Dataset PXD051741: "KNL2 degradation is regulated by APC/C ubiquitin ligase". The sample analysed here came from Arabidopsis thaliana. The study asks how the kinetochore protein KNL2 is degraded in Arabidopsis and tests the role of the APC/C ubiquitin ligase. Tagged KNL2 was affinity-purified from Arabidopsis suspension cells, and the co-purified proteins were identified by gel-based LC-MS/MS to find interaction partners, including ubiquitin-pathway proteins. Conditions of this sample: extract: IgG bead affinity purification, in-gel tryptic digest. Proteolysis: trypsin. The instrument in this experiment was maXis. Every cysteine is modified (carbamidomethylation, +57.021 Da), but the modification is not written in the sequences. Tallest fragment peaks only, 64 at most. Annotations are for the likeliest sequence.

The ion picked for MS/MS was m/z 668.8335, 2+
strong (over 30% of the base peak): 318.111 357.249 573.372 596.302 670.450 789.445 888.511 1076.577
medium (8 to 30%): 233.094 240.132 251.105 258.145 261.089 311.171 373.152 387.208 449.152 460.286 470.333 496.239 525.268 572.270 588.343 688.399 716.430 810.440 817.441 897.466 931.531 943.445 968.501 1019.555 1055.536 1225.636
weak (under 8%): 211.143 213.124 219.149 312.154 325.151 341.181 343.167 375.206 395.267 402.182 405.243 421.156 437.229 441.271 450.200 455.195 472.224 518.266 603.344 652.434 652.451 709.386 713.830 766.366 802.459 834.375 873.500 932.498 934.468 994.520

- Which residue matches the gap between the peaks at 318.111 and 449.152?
  The interval measures 131.041 and matches methionine (M), residue mass 131.040.

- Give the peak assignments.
  y7 789.445, b3 318.111, y8 888.511, y10 1076.577, y5 573.372, y6 688.399, b2 261.089, a2 233.094, y4 460.286, b4 449.152, y9 1019.555, a4 421.156

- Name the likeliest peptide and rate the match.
  MEGMVTDLTLAR [85%]; alternatively MEGMVTDITLAR [15%]
Mass alone cannot separate the I and L versions.